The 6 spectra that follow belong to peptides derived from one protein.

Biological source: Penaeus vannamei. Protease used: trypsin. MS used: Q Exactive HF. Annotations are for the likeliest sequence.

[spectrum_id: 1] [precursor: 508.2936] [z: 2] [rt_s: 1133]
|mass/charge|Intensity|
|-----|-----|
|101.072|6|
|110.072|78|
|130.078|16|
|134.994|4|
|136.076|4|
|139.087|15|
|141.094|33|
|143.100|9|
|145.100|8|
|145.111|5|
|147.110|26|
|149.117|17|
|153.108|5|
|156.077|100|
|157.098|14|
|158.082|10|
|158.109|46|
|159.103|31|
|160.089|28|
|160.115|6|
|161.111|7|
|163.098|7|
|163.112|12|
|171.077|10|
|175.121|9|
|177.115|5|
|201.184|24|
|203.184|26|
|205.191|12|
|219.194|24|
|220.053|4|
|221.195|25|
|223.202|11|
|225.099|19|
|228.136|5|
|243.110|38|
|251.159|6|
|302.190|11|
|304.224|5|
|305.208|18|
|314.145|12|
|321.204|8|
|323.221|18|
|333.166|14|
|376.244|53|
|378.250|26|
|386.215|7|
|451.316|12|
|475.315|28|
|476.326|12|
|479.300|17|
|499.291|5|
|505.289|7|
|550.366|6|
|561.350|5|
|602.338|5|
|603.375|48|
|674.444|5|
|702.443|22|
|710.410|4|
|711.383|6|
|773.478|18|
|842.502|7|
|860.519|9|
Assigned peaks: 101.072 (imm Q), 110.072 (imm H), 156.077 (y1), 225.099 (y2-H2O), 228.136 (internal VQ), 243.110 (y2), 314.145 (y3), 376.244 (b1), 475.315 (b2), 499.291 (prec-H2O++), 603.375 (b3), 674.444 (a4), 702.443 (b4), 773.478 (b5), 842.502 (b6-H2O), 860.519 (b6)
Best match: [iTRAQ8plex]-AVQVASH
Confidence in the match: 0.98
Close rivals: none close

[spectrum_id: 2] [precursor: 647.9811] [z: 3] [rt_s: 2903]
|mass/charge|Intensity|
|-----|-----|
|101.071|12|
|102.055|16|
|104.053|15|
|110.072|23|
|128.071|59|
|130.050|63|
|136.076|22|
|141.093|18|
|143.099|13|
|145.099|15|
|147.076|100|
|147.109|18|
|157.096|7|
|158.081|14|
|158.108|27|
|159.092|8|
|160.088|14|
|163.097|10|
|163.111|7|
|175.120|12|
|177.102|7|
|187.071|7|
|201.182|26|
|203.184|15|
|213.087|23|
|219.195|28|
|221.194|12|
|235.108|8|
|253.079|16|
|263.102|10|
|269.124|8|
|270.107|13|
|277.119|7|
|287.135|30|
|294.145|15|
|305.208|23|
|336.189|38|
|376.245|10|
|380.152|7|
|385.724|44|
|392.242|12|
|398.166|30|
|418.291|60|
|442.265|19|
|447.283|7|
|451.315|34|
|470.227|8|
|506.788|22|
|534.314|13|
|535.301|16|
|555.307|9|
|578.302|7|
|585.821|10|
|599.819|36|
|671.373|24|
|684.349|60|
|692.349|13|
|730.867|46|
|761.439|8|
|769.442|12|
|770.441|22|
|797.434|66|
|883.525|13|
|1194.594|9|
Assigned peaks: 101.071 (imm Q), 102.055 (imm E), 104.053 (imm M), 110.072 (imm H), 130.050 (y1-NH3), 147.076 (y1), 277.119 (y2-NH3), 294.145 (y2), 305.208 (tag ion), 336.189 (b4++), 376.245 (b1), 385.724 (b5++), 442.265 (b6++), 447.283 (b2), 506.788 (b7++), 534.314 (b3), 535.301 (b8++), 599.819 (b9++), 671.373 (b4), 730.867 (b11++), 770.441 (b5), 883.525 (b6)
Best match: [iTRAQ8plex]-AASHVIEGEFDMGFQ
Confidence in the match: 0.99
Close rivals: none close

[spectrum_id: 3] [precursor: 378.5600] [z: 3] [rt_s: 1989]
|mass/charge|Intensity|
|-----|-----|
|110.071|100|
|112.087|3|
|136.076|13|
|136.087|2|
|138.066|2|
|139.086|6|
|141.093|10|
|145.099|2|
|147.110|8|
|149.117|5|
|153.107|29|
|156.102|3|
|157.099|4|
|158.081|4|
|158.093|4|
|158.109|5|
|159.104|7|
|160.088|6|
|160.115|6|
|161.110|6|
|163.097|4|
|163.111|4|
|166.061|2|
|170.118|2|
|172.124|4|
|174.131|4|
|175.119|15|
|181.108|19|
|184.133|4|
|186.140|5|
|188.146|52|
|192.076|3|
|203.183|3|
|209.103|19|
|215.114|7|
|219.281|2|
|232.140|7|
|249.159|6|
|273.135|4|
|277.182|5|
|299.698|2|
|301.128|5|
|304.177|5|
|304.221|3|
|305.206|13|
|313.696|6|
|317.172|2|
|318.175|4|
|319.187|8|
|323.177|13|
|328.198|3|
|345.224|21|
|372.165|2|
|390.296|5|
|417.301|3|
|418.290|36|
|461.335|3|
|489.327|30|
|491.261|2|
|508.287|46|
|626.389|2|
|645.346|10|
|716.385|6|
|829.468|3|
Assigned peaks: 110.071 (imm H), 112.087 (imm R-NH3), 136.076 (imm Y), 158.093 (y1-NH3), 175.119 (y1), 181.108 (internal AH-CO), 209.103 (internal AH), 215.114 (y2-NH3), 232.140 (y2), 273.135 (internal HY-CO), 301.128 (internal HY), 313.696 (b3++), 323.177 (y5++), 328.198 (y3-NH3), 345.224 (y3), 372.165 (internal AHY), 461.335 (a2), 489.327 (b2), 491.261 (y4-NH3), 508.287 (y4), 626.389 (b3), 645.346 (y5), 716.385 (y6)
Best match: [iTRAQ8plex]-IAHYLGR
Confidence in the match: 0.99
Close rivals: none close

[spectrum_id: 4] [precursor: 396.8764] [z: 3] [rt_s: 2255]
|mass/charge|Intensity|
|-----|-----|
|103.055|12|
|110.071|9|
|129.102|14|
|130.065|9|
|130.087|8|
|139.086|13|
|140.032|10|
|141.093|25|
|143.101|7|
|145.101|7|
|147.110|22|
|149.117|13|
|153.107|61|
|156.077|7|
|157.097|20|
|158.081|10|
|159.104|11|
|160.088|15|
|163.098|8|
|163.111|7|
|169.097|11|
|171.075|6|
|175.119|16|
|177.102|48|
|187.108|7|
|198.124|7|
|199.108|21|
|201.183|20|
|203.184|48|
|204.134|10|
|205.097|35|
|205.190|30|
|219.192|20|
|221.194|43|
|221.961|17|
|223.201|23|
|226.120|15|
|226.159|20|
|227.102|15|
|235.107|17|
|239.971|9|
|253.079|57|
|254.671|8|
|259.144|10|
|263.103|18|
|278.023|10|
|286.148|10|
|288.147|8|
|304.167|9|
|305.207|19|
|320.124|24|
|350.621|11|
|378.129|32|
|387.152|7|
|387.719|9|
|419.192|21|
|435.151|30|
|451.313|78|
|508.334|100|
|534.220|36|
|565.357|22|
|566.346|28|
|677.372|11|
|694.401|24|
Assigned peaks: 129.102 (a2), 139.086 (b2-H2O), 157.097 (b2), 226.159 (y1++), 254.671 (y2++), 286.148 (b3-H2O), 304.167 (b3), 320.124 (internal GFD), 378.129 (internal FDD), 419.192 (b4), 435.151 (internal GFDD), 451.313 (y1), 508.334 (y2), 534.220 (b5)
Best match: VGFDDFGK[iTRAQ8plex]
Confidence in the match: 0.98
Close rivals: none close

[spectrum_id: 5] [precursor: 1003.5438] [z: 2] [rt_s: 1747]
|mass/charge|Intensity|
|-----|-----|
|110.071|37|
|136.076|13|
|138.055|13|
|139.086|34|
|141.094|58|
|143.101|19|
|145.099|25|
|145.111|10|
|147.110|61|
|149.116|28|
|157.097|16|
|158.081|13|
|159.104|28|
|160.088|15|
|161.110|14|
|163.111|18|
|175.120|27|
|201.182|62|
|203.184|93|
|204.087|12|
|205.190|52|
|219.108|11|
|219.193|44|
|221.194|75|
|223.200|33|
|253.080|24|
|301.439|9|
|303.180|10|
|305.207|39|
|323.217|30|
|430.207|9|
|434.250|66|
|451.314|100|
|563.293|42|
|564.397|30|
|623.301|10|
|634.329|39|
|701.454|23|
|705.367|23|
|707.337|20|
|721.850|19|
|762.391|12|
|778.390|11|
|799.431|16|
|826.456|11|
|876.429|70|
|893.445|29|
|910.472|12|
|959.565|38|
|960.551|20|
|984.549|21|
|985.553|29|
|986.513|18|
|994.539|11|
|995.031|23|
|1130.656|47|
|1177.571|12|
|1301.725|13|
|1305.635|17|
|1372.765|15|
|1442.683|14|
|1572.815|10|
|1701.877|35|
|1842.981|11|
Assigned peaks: 110.071 (imm H), 430.207 (internal PGFQ), 434.250 (b1), 451.314 (y1), 563.293 (b2), 564.397 (y2), 634.329 (b3), 701.454 (y3), 705.367 (b4), 721.850 (b11++), 762.391 (b5), 778.390 (b12++), 876.429 (b6), 959.565 (y5-NH3), 994.539 (prec-H2O++), 995.031 (prec-NH3++), 1130.656 (y7), 1177.571 (b9), 1301.725 (y9), 1305.635 (b10), 1372.765 (y10), 1442.683 (b11), 1572.815 (y12)
Best match: [iTRAQ8plex]-EEAAGNPGFQHLK[iTRAQ8plex]
Confidence in the match: 0.99
Close rivals: none close

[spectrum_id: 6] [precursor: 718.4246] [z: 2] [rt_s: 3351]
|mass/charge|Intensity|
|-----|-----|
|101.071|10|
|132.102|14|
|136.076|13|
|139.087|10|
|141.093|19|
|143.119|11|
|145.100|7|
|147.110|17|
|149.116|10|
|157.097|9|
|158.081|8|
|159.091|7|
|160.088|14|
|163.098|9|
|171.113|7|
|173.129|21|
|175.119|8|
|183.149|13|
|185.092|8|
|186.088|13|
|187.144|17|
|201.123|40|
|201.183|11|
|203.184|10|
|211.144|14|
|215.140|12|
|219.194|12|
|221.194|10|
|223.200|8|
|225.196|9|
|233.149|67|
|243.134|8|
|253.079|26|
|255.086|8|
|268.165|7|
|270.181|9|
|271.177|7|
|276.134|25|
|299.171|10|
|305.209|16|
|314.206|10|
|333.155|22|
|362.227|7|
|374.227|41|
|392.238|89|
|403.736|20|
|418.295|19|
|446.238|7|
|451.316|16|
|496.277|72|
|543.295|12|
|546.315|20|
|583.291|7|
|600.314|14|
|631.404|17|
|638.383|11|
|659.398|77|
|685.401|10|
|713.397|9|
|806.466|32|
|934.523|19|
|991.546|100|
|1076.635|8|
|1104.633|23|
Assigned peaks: 101.071 (imm Q), 132.102 (y1), 215.140 (y2-H2O), 233.149 (y2), 268.165 (internal PGI), 270.181 (internal GIV), 299.171 (internal QGI), 305.209 (tag ion), 314.206 (y3-H2O), 333.155 (internal FQG), 392.238 (b1), 446.238 (internal GIFQ), 546.315 (b3), 600.314 (internal PGIFQG), 631.404 (a4), 659.398 (b4), 806.466 (b5), 934.523 (b6), 991.546 (b7), 1076.635 (a8), 1104.633 (b8)
Best match: [iTRAQ8plex]-SPGIFQGIVTI
Confidence in the match: 0.99
Close rivals: none close

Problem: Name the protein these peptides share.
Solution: Xanthine dehydrogenase (C7M84_013571, A0A3R7NW33).

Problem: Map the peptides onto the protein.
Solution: EEAAGNPGFQHLK (310-322), AASHVIEGEFDMGFQ (679-693), VGFDDFGK (800-807), SPGIFQGIVTI (863-873), IAHYLGR (880-886), AVQVASH (995-1001).

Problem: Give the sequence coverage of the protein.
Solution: The peptides cover 61 of the 1260 residues, i.e. 5%.